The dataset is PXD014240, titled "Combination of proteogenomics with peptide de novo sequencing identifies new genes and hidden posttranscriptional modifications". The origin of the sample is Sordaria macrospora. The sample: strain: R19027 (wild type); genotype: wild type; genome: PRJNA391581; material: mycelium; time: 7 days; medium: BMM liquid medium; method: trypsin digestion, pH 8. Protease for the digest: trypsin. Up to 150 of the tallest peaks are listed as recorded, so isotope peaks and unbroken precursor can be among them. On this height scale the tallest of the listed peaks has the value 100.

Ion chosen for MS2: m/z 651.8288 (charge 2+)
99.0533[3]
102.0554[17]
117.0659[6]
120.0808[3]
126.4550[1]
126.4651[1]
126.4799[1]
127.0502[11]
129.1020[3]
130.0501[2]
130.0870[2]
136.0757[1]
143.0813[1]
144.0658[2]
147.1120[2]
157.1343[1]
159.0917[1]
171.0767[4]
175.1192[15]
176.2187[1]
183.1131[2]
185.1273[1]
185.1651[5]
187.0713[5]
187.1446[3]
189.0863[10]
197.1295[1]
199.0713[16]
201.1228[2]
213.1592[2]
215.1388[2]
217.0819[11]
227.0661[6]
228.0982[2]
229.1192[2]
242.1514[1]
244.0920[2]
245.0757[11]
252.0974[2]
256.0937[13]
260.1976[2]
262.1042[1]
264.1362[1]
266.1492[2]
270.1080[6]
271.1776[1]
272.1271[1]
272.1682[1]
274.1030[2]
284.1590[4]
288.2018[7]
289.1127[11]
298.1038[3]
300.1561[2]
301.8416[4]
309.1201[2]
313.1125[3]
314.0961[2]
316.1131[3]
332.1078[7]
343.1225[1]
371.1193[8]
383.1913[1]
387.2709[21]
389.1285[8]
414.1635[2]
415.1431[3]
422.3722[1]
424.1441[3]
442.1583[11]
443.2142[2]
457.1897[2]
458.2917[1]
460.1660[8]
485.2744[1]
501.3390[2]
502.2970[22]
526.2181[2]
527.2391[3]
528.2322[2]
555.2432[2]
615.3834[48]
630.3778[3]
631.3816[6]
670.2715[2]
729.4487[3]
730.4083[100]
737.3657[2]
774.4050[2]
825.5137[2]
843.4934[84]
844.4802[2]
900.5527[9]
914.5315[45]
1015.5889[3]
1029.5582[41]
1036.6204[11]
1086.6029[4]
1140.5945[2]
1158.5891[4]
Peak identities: imm. E (102.06) | a2 (117.07) | b2-H2O (127.05) | int AL-CO (157.13) | y1 (175.12) | int AL (185.13) | int VL-CO (185.17) | int DA (187.07) | int SE-CO (189.09) | int SE-H2O (199.07) | int LD-CO (201.12) | int VL (213.16) | int SE (217.08) | int ED-H2O (227.07) | int LD (229.12) | int ED (245.08) | b3-H2O (256.09) | y2-NH3 (271.18) | b3 (274.10) | y2 (288.20) | int EDA-H2O (298.10) | int DAL (300.16) | int SED-H2O (314.10) | int EDA (316.11) | int SED (332.11) | b4-H2O (371.12) | y3 (387.27) | b4 (389.13) | b5-H2O (442.16) | int DIDV (443.21) | b5 (460.17) | y4-NH3 (485.27) | y4 (502.30) | b6-H2O (555.24) | y5 (615.38) | b7-H2O (670.27) | y6 (730.41) | y7 (843.49) | y8 (914.53) | y9 (1029.56) | y10-H2O (1140.59) | y10 (1158.59)
Interpretation: GSEDALDIDVLR (very strong, 99%)
Modified residues: none | Elemental formula: C54H91N15O22 | Monoisotopic mass: 1301.6463 Da | Precursor error: -2.5 ppm | Intensity explained: 79% | Taxon: Sordaria macrospora | Measured neutral mass: 1301.643 Da